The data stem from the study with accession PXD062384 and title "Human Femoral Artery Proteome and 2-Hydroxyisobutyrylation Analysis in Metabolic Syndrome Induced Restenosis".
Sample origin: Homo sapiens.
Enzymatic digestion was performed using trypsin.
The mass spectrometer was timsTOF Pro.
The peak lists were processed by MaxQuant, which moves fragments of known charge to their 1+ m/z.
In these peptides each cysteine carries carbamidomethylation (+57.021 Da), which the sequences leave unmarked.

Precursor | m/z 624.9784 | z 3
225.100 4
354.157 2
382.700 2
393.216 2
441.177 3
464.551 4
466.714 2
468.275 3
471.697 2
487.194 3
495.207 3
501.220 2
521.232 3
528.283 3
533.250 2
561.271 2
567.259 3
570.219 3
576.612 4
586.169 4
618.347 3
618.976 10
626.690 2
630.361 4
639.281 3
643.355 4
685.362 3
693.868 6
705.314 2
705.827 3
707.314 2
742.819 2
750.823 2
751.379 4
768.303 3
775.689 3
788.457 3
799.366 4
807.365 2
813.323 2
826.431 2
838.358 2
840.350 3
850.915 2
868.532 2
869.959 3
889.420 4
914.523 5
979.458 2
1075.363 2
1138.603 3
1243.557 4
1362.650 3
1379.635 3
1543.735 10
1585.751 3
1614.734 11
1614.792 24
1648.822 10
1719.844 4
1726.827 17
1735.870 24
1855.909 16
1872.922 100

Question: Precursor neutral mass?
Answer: The m/z less the proton mass (1.00728), all multiplied by 3, is 1871.913 Da.

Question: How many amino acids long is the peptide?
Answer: A total of 15 residues.

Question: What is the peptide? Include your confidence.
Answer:
#1 HSFDTFSHQRPCLLK (0.99)

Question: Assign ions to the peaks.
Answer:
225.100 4 b2
354.157 2 b3-H2O
382.700 2 unknown
393.216 2 unknown
441.177 3 unknown
464.551 4 unknown
466.714 2 unknown
468.275 3 unknown
471.697 2 unknown
487.194 3 b4
495.207 3 unknown
501.220 2 unknown
521.232 3 unknown
528.283 3 unknown
533.250 2 unknown
561.271 2 unknown
567.259 3 unknown
570.219 3 unknown
576.612 4 unknown
586.169 4 unknown
618.347 3 unknown
618.976 10 prec-H2O+++
626.690 2 unknown
630.361 4 y5
639.281 3 unknown
643.355 4 y10++
685.362 3 y11-NH3++
693.868 6 y11++
705.314 2 unknown
705.827 3 unknown
707.314 2 unknown
742.819 2 unknown
750.823 2 b12++
751.379 4 y12++
768.303 3 unknown
775.689 3 unknown
788.457 3 unknown
799.366 4 unknown
807.365 2 b13++
813.323 2 unknown
826.431 2 unknown
838.358 2 unknown
840.350 3 unknown
850.915 2 unknown
868.532 2 unknown
869.959 3 unknown
889.420 4 unknown
914.523 5 y7
979.458 2 unknown
1075.363 2 unknown
1138.603 3 y9
1243.557 4 b10
1362.650 3 unknown
1379.635 3 unknown
1543.735 10 unknown
1585.751 3 unknown
1614.734 11 unknown
1614.792 24 unknown
1648.822 10 y13
1719.844 4 unknown
1726.827 17 b14
1735.870 24 y14
1855.909 16 unknown
1872.922 100 prec

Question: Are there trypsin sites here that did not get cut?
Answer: No.

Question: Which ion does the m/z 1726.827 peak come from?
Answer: The annotation at m/z 1726.827 is b14, which stands for the first 14 residues (HSFDTFSHQRPCLL), charge 1+.